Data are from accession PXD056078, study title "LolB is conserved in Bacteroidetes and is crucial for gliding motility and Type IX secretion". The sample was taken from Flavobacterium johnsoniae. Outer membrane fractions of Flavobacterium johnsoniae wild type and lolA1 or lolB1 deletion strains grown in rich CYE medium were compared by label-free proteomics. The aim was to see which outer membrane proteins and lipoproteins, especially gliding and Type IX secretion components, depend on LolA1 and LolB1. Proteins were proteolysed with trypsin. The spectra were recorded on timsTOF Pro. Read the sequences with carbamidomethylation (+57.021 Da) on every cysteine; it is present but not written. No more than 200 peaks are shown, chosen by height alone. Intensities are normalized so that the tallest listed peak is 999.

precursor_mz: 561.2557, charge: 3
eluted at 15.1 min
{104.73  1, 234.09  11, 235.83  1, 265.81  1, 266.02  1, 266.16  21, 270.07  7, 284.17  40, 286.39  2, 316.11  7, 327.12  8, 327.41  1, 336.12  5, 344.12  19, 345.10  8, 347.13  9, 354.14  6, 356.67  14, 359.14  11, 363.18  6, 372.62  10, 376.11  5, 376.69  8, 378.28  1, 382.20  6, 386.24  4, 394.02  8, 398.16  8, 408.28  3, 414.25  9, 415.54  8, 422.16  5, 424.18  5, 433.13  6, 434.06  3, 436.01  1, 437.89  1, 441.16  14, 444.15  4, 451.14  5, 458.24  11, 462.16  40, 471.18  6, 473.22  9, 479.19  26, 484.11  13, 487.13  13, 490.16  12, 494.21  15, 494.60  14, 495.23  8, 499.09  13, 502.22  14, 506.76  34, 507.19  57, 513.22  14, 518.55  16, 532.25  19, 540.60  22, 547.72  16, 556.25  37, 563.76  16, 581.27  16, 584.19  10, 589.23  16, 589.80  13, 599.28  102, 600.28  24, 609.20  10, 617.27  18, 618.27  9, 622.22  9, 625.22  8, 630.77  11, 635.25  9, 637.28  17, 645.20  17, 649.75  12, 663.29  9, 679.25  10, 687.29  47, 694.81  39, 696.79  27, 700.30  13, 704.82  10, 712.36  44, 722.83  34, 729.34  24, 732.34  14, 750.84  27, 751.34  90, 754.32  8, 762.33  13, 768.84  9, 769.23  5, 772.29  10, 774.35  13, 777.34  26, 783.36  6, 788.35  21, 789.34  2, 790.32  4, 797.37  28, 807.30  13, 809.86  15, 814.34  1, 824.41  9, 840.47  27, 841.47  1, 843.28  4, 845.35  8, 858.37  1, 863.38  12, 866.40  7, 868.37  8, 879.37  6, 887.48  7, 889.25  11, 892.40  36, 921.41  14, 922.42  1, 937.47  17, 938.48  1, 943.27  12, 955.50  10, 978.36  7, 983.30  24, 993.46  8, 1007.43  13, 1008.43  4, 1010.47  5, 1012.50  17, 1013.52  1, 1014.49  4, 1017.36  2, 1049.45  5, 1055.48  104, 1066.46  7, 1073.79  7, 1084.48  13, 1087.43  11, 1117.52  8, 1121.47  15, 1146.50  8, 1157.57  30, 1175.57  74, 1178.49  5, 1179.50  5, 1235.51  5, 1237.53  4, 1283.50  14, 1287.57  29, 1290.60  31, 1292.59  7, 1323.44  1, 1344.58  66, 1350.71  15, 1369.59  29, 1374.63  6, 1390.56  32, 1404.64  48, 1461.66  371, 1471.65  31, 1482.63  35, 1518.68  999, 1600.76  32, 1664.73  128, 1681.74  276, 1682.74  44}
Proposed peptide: YGGNDYGDKLAEDHK
Confidence in the match: very strong
Modifications: none
Theoretical neutral mass: 1680.7380 Da
Matched intensity: 57%
Bonds covered: 10 of 14
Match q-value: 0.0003
Source protein: Small ribosomal subunit protein uS3 (rpsC, A5FMZ4)
Position in protein: 23-37
Taxon: Flavobacterium johnsoniae
Residues whose order the peaks leave open: G7-D8, A11-D13, H14-K15
Peak annotations:
284.17,y2
599.28,y5
712.36,y6
840.47,y7
1012.50,y9
506.76,y9^2
1175.57,y10
1290.60,y11
1404.64,y12
1461.66,y13
1518.68,y14
507.19,b5
581.27,y5-H2O
937.47,y8-H2O
1157.57,y10-H2O
637.28,y11-NH3^2
722.83,y13-NH3^2
750.84,y14-H2O^2
751.34,y14-NH3^2
490.16,b5-NH3
1066.46,b10-NH3
479.19,a5
1681.74,prec
316.11,int. AED
336.12,int. DYG
344.12,int. GGND
451.14,int. DYGD
600.28,y5 13C
841.47,y7 13C
1682.74,prec 13C